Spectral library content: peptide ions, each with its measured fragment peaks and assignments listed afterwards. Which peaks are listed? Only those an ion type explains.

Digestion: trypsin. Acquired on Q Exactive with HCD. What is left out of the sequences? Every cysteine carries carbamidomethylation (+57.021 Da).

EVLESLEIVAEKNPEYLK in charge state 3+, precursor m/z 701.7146
147.113 111 y1
171.113 17 VA internal
185.165 50 VL-CO internal
199.071 42 ES-H2O internal
201.123 999 a2
211.108 122 b2-H2O
212.102 14 NP internal
213.160 32 VL internal
215.139 225 LE-CO internal
217.082 38 ES internal
227.102 36 PE internal
229.118 319 b2
242.186 16 y2-H2O
243.134 406 LE internal
260.197 109 y2
312.155 168 LES-H2O internal
324.192 162 b3-H2O
329.182 13 AEK internal
330.166 344 LES internal
342.202 54 b3
356.218 52 LEI internal
390.166 47 PEY internal
413.239 15 EIVA internal
423.260 96 y3
429.232 20 VLES internal
443.250 117 LESL internal
453.234 20 b4-H2O
459.209 96 ESLE internal
503.251 17 PEYL internal
504.209 21 NPEY internal
540.268 19 b5-H2O
546.290 46 y9^2
595.824 69 y10^2
649.355 214 y5
652.366 77 y11^2
653.354 37 b6-H2O
671.360 31 b6
707.882 21 y12-H2O^2
708.382 22 y12-H2O^2+i
716.887 83 y12^2
717.389 89 y12^2+i
745.387 24 y6-H2O
763.398 134 y6
773.429 71 y13^2
807.940 19 y14-H2O^2
816.945 237 y14^2
872.459 56 y15-H2O^2
881.467 136 y15^2
881.968 165 y15^2+i
891.493 111 y7
938.009 115 y16^2
1002.524 16 y8-H2O
1020.535 131 y8
1091.573 387 y9
1190.641 300 y10
1303.726 115 y11
1432.767 66 y12
ID confidence: confident

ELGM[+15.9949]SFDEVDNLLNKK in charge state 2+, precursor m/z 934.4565
129.102 671 y1-H2O
130.086 187 y1-NH3
143.118 169 LG-CO internal
147.113 365 y1
171.113 366 LG internal
200.139 231 NL-CO internal
205.064 463 GM[+15.9949] internal
215.139 921 a2
225.123 669 b2-H2O
228.134 256 NL internal
229.118 114 EV internal
230.077 126 DN internal
235.074 97 M[+15.9949]S internal
243.133 245 b2
243.145 356 NK internal
245.076 147 DE internal
274.085 187 GM[+15.9949]S-H2O internal
275.207 479 y2
282.144 271 b3-H2O
292.096 279 GM[+15.9949]S internal
300.155 589 b3
343.160 195 DNL internal
350.134 136 SFD internal
372.223 200 y3-NH3
383.191 129 b4-CH4SO
389.250 999 y3
429.179 739 b4-H2O
447.190 139 b4
485.307 102 y4-NH3
502.334 645 y4
516.212 285 b5-H2O
615.417 245 y5
663.278 98 b6-H2O
702.362 146 y12-H2O^2
711.367 176 y12^2
711.867 200 y12^2+i
712.436 119 y6-NH3
729.461 635 y6
778.304 100 b7-H2O
781.395 266 y14-CH4SO^2
781.897 345 y14-CH4SO^2+i
804.887 96 y14-NH3^2
813.395 175 y14^2
813.896 317 y14^2+i
827.463 140 y7-NH3
844.487 703 y7
902.459 215 prec-CH4SO^2
902.959 291 prec-CH4SO^2+i
925.452 220 prec-H2O^2
925.954 276 prec-H2O^2+i
943.556 450 y8
1054.590 158 y9-H2O
1072.600 486 y9
1170.606 213 y10-NH3
1187.626 887 y10
1334.701 440 y11
1335.698 476 y11+i
1403.725 107 y12-H2O
1404.710 224 y12-NH3
1421.727 643 y12
1422.728 727 y12+i
1561.784 120 y14-CH4SO
1562.780 147 y14-CH4SO+i
ID confidence: confident

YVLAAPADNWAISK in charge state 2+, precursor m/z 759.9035
129.102 86 y1-H2O
130.086 28 y1-NH3
136.076 933 immonium Y
141.102 46 AP-CO internal
147.113 55 y1
157.133 88 LA-CO internal
159.092 145 immonium W
169.097 57 AP internal
185.128 305 LA internal
185.165 47 VL-CO internal
213.160 78 VL internal
216.134 21 y2-H2O
234.145 144 y2
235.144 999 a2
256.165 173 LAA internal
263.139 939 b2
284.124 81 PAD internal
284.197 131 VLA internal
301.130 39 NW internal
347.229 47 y3
355.234 65 VLAA internal
358.212 19 b3-H2O
372.167 57 NWA internal
376.223 309 b3
398.167 80 PADN internal
418.266 91 y4
447.260 135 b4
487.193 45 ADNW internal
490.302 39 a5
501.256 208 y9^2
518.298 25 b5
536.775 38 y10^2
537.276 40 y10^2+i
584.246 80 PADNW internal
604.345 66 y5
655.283 158 PADNWA internal
718.388 95 y6
833.414 60 y7
904.452 58 y8
983.496 24 y9-H2O
984.483 34 y9-NH3
1001.505 767 y9
1072.542 210 y10
1143.579 156 y11
1256.663 117 y12
ID confidence: confident